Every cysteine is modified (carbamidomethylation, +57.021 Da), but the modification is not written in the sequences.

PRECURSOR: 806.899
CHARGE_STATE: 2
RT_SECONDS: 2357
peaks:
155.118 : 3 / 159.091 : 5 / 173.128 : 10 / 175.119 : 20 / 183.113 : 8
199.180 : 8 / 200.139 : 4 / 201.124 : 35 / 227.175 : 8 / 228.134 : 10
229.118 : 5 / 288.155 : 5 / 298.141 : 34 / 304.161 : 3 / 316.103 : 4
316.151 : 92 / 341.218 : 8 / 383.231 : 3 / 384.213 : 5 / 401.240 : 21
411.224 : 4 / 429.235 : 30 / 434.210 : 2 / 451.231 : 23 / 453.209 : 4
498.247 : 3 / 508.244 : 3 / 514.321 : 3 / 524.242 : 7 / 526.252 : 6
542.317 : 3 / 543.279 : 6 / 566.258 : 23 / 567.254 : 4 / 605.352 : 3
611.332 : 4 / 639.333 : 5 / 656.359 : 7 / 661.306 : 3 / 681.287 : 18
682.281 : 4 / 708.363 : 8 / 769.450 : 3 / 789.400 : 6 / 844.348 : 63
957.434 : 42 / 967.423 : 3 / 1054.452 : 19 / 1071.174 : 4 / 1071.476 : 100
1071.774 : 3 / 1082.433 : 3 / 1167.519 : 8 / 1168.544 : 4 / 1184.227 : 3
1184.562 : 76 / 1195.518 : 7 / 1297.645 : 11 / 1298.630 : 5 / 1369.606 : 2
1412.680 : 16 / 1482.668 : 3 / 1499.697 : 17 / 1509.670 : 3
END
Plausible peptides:
1. ISDILNLYDDFER | 0.99
Modified residues: none
Chemical formula: C72H109N17O25
Matched intensity: 85%
Bond coverage: 12 of 12
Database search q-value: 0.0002
Assigned peaks: y8 (1071.476); b3 (316.151); y9 (1184.562); y6 (844.348); y7 (957.434); b2 (201.124); b3-H2O (298.141); b4 (429.235); y3 (451.231); y4 (566.258); a4 (401.240); y1 (175.119); y8-NH3 (1054.452); y5 (681.287); y12 (1499.697); y11 (1412.680); y10 (1297.645); a2 (173.128); internal LN (228.134); internal IL (227.175); internal ILN (341.218); internal IL-CO (199.180); b2-H2O (183.113); b6 (656.359); b6-NH3 (639.333); internal DI (229.118); a3 (288.155); b4-H2O (411.224); internal LN-CO (200.139); y12-NH3 (1482.668); b7 (769.450); b5 (542.317); y2 (304.161); a5 (514.321)

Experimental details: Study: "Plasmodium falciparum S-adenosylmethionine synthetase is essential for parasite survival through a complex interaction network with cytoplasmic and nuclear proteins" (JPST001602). Sample details: organism: Plasmodium falciparum; strain: NF54; extract: streptavidin pull-down of biotinylated proteins; method: nanoLC-MS/MS Orbitrap Exploris 480 DDA positive mode. Protein cleavage by trypsin. Fragmentation used: HCD.